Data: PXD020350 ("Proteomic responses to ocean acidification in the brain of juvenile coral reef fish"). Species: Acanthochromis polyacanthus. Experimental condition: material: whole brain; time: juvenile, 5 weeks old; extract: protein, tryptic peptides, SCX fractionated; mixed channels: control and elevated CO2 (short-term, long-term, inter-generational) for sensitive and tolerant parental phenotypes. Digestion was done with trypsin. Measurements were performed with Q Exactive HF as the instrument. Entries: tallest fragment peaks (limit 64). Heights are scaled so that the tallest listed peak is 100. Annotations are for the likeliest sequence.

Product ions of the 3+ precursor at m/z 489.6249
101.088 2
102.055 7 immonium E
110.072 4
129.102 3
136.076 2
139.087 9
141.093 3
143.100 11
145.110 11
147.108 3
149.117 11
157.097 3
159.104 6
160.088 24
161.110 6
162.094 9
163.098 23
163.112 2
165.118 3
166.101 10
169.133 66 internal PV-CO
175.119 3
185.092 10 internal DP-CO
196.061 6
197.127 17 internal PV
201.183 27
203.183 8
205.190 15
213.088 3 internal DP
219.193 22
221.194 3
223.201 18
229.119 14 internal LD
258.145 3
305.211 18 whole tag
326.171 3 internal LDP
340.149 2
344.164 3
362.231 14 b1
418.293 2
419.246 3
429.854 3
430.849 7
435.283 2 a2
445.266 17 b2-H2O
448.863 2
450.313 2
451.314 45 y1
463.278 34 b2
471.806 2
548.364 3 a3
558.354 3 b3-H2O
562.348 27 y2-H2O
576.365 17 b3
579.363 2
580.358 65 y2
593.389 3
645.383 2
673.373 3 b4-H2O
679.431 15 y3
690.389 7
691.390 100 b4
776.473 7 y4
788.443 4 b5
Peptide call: [+304.2054]-GTLDPVEK[+304.2054] - 0.99
Theoretical neutral mass: 1465.8602 Da
Bond coverage: 7 of 7
Protein: Heat shock protein family A (Hsp70) member 8b (A0A3Q1EEF6)
Location: 312-319
Precursor neutral mass: 1465.853 Da
Residues the ladder does not order: none